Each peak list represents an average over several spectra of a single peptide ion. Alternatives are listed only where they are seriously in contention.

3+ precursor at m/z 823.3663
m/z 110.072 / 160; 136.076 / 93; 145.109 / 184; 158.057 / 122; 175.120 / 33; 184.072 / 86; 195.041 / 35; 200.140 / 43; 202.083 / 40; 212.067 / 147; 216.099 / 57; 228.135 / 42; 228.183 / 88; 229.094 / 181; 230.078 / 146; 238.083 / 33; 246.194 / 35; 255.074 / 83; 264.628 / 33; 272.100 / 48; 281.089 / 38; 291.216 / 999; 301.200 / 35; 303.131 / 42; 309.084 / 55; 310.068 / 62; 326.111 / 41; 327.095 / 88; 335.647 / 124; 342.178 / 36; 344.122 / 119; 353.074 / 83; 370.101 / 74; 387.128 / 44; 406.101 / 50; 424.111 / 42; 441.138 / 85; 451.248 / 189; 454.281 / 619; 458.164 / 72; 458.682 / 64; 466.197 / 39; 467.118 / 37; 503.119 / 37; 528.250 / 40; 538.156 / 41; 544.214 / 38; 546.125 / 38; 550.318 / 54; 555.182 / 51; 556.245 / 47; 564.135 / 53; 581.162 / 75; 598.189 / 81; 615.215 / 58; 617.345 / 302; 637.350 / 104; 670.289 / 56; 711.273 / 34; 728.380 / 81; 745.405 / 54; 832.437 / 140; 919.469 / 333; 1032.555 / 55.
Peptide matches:
- [iTRAQ4plex]-NC[Carbamidomethyl]HNMDNGTDSVDNLSVC[Carbamidomethyl]K[iTRAQ4plex]: probable, 90%
Mods: an iTRAQ 4-plex tag on the N-terminus, carbamidomethylation on C2, carbamidomethylation on C18 and an iTRAQ 4-plex tag on K19
Calculated mass: 2467.0770 Da
Bond coverage: 8 of 18
Order not fixed by the main ion series: N1-H3, M5-D6, N7-G8, T9-L15
Peak assignments: 110.072 immonium H, 145.109 cleaved tag, 291.216 y1, 335.647 b4 2+, 451.248 y2, 458.682 b6 2+, 528.250 a3, 544.214 b8 2+, 550.318 y3, 556.245 b3, 637.350 y4, 670.289 b4

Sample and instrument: Sample species: Plasmodium falciparum. Peptides were fragmented with HCD.